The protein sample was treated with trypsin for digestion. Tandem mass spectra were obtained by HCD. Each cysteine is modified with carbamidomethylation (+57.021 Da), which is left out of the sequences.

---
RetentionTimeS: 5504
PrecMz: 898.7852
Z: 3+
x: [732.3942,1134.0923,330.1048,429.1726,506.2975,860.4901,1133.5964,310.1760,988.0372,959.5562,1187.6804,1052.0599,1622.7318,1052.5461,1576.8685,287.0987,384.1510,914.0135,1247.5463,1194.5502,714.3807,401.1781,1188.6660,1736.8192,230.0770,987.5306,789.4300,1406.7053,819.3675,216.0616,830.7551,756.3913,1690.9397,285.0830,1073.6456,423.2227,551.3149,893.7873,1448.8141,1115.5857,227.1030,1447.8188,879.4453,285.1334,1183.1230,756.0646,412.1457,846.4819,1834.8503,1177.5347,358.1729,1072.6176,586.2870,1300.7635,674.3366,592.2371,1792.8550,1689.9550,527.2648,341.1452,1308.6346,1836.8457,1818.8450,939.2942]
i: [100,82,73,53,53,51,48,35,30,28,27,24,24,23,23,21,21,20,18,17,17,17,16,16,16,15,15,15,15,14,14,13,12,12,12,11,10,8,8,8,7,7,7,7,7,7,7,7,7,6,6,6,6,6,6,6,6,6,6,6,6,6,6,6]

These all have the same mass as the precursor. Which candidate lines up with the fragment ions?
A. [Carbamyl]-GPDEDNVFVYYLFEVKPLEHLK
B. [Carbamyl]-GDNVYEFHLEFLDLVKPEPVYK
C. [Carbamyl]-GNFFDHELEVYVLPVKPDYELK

(B)

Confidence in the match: firm
Fragment matches:
310.1760 → y2
506.2975 → y4
732.3942 → y6
860.4901 → y7
959.5562 → y8
1187.6804 → y10
1300.7635 → y11
1447.8188 → y12
1576.8685 → y13
1689.9550 → y14
914.0135 → y15 2+
987.5306 → y16 2+
1052.0599 → y17 2+
1133.5964 → y18 2+
1183.1230 → y19 2+
216.0616 → b2
330.1048 → b3
429.1726 → b4
592.2371 → b5
1247.5463 → b10
1622.7318 → b13
1834.8503 → b15
714.3807 → y6-H2O
412.1457 → b4-NH3
401.1781 → a4
227.1030 → internal PE
230.0770 → internal DN
285.1334 → internal FH
423.2227 → internal PEPV
527.2648 → internal EFHL
586.2870 → internal PEPVY
988.0372 → y16 2+ iso1
1134.0923 → y18 2+ iso1
1448.8141 → y12 iso1